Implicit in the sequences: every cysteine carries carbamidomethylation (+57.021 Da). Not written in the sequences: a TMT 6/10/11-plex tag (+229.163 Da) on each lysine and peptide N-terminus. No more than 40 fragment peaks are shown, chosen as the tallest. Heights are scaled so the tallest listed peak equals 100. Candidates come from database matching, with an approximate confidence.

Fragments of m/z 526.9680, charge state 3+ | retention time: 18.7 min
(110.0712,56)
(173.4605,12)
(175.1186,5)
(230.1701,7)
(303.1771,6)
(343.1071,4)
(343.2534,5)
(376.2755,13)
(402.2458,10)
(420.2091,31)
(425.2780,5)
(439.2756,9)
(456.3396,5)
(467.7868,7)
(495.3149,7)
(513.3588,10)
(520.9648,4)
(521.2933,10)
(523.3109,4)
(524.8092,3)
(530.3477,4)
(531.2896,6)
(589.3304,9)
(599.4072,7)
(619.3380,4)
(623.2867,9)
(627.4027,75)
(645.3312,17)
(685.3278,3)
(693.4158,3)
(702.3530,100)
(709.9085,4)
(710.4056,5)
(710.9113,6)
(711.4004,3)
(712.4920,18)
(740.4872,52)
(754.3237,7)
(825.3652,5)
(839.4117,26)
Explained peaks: [(175.1186, "y1 +R"), (303.1771, "y3 +AG"), (402.2458, "y4 +V"), (531.2896, "y5 +E"), (645.3312, "y6 +N"), (702.3530, "y7 +G"), (839.4117, "y8 +H"), (420.2091, "y8^2"), (343.2534, "b1 +L"), (456.3396, "b2 +I"), (513.3588, "b3 +G"), (627.4027, "b4 +N"), (740.4872, "b5 +I"), (439.2756, "b6^2 +H"), (467.7868, "b7^2 +G"), (524.8092, "b8^2 +N"), (589.3304, "b9^2 +E"), (685.3278, "y7-NH3"), (599.4072, "a4"), (712.4920, "a5"), (520.9648, "parent-H2O^3"), (521.2933, "parent-NH3^3"), (110.0712, "imm H"), (230.1701, "tag ion")]
Candidate: LIGNIHGNEVAGR [very high]
Monoisotopic mass: 1577.8841 Da
Mass error: -1.2 ppm
Intensity explained: 83%
Bond coverage: 11 of 12
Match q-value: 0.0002
Residues whose order the peaks leave open: A11-G12

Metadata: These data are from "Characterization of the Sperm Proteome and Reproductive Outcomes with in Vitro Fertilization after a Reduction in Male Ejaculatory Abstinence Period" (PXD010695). Material from Homo sapiens was analysed. Sample details: material: sperm from semen; clinical group: normal. Protein cleavage by trypsin. Tandem mass spectra were obtained on Orbitrap Fusion by means of HCD fragmentation.